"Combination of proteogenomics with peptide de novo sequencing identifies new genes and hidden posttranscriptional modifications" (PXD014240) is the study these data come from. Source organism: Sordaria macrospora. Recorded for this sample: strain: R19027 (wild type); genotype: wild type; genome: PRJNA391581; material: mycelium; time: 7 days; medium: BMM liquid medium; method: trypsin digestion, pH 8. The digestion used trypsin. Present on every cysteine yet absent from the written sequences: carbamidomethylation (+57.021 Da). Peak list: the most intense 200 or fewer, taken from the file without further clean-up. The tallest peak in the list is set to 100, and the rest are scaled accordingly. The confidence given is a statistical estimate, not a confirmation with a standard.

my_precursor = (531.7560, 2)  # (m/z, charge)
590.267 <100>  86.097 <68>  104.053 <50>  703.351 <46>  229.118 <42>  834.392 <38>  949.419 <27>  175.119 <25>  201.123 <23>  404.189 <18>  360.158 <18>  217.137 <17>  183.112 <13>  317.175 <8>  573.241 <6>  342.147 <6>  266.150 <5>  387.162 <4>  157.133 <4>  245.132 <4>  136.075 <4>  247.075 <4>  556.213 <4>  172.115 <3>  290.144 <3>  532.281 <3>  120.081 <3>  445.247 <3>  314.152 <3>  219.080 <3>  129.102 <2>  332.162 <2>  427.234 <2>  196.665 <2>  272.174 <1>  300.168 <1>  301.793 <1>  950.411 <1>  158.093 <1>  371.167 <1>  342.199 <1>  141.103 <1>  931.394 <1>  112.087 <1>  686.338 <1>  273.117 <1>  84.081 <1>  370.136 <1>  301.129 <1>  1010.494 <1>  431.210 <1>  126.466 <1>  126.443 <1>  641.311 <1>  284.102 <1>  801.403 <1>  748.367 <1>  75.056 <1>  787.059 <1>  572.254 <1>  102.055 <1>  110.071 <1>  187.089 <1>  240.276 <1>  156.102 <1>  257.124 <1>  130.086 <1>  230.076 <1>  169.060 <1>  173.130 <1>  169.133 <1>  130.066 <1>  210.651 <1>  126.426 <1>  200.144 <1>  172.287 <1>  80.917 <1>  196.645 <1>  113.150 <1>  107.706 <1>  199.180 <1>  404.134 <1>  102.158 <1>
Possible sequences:
1. LDMLWNDR - secure
Formula: C46H71N13O14S
Calculated monoisotopic mass: 1061.4964 Da
Explained intensity: 86%
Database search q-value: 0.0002
From protein: lysine--tRNA ligase (SMACR_01083, A0A8S8ZWU0)
Protein's organism: Sordaria macrospora
Termini: one end was not made by the enzyme
Order not fixed by the main ion series: none
Fragment ions: 86.097 immonium L/I, 104.053 immonium M, 112.087 immonium R-NH3, 158.093 y1-NH3, 175.119 y1, 201.123 a2, 217.137 internal ML-CO, 219.080 internal DM-CO, 229.118 b2, 230.076 internal ND, 245.132 internal ML, 247.075 internal DM, 272.174 internal LW-CO, 273.117 y2-NH3, 290.144 y2, 300.168 internal LW, 301.129 internal WN, 332.162 a3, 342.147 b3-H2O, 360.158 b3, 387.162 y3-NH3, 404.189 y3, 431.210 internal MLW, 572.254 y4-H2O, 573.241 y4-NH3, 590.267 y4, 641.311 b5-H2O, 703.351 y5, 834.392 y6, 949.419 y7